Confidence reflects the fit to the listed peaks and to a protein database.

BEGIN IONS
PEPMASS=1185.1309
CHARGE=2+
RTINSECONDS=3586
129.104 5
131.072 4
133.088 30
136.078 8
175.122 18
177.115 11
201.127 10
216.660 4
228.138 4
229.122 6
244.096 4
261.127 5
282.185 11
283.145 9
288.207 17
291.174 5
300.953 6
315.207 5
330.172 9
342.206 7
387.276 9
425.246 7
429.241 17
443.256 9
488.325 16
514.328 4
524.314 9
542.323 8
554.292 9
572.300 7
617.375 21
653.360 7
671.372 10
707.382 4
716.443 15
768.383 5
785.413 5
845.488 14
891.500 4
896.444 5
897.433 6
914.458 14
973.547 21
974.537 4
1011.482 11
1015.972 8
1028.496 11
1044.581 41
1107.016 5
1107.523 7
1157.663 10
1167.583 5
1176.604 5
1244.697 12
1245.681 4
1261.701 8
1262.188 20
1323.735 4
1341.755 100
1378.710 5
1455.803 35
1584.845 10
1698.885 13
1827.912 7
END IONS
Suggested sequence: VTVELENENPSLAQEVETVIR
Chance of being right: 99%
Mods: none; Elemental formula: C101H169N27O38; Theoretical neutral mass: 2368.2122 Da; Share of listed intensity explained: 74%; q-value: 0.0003; Organism: Brochothrix thermosphacta; Order not fixed by the main ion series: V1-T2, V3-E4
Peak identities:
175.12 → y1 +R
288.21 → y2 +I
387.28 → y3 +V
488.33 → y4 +T
617.38 → y5 +E
716.44 → y6 +V
845.49 → y7 +E
973.55 → y8 +Q
1044.58 → y9 +A
1157.66 → y10 +L
1244.70 → y11 +S
1341.76 → y12 +P
1455.80 → y13 +N
1584.85 → y14 +E
1698.89 → y15 +N
1827.91 → y16 +E
201.13 → b2 +VT
429.24 → b4 +VE
542.32 → b5 +L
671.37 → b6 +E
785.41 → b7 +N
914.46 → b8 +E
1028.50 → b9 +N
1323.74 → y12-H2O
282.19 → b3-H2O
524.31 → b5-H2O
653.36 → b6-H2O
768.38 → b7-NH3
896.44 → b8-H2O
897.43 → b8-NH3
1011.48 → b9-NH3
1378.71 → b13-H2O
514.33 → a5
1176.60 → precursor-NH3++
229.12 → internal VE
244.10 → internal EN
330.17 → internal TVE
342.21 → internal VEL
443.26 → internal TVEL

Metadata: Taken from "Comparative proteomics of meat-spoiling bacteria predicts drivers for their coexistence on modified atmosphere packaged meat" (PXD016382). Sample details: material: bacterial cells; medium: meat simulation medium; time: exponential growth phase. Digestion of the proteins employed trypsin. MS instrument: Q Exactive HF-X | fragmentation: HCD.